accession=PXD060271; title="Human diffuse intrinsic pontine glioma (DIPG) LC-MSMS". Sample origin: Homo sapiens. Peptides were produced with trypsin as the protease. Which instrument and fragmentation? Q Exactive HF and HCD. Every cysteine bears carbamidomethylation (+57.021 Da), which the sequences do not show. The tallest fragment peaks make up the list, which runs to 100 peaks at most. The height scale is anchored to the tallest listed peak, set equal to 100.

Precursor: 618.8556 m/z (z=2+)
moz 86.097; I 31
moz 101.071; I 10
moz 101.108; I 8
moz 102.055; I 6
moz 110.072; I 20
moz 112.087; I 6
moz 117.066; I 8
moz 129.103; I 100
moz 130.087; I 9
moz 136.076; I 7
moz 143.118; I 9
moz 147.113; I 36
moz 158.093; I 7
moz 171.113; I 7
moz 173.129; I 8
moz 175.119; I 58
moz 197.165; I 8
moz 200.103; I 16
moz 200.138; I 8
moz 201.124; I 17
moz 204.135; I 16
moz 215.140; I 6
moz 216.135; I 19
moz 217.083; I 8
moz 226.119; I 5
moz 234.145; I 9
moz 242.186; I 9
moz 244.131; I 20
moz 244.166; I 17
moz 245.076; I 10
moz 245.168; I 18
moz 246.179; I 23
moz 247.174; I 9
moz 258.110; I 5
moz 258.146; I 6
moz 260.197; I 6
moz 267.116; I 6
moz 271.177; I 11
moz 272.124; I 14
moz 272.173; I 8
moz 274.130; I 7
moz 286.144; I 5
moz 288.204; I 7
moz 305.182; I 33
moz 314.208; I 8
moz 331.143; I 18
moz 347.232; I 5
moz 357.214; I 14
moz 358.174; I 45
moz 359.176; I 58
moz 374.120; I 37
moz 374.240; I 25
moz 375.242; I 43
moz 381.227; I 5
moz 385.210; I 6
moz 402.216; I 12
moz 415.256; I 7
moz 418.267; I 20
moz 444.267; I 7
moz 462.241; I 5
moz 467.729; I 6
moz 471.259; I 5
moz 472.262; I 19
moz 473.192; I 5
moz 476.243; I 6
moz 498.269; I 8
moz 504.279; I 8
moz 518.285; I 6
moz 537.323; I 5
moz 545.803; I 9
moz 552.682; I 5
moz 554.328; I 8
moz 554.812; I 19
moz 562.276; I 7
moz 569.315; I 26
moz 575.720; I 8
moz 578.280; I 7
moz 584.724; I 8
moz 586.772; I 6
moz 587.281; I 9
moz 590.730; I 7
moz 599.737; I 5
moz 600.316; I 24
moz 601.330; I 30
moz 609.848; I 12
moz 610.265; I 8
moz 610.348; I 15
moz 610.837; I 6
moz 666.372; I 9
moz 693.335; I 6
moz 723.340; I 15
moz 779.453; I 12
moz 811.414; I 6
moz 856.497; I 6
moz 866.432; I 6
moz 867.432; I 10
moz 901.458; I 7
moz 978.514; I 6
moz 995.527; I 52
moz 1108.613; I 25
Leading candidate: KLSELERPHK (confidence 0.99)
Monoisotopic mass: 1235.6986 Da
Precursor mass error: -1.6 ppm
Backbone bonds with an ion: 7 of 9
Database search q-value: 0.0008
Protein: Elongin-A (ELOA, Q14241)
Protein positions: 135-144
Residues the ladder does not order: S3-E4, P8-H9
What each peak is:
86.097,L/I immonium
101.108,a1
102.055,E immonium
110.072,H immonium
112.087,R-NH3 immonium
129.103,y1-H2O
130.087,y1-NH3
147.113,y1
242.186,b2
381.227,y3
498.269,y8 2+
537.323,y4
545.803,b9 2+
554.328,b5-NH3
554.812,y9 2+
609.848,prec-H2O 2+
610.348,prec-NH3 2+
666.372,y5
779.453,y6
856.497,b7
978.514,y8-NH3
995.527,y8
1108.613,y9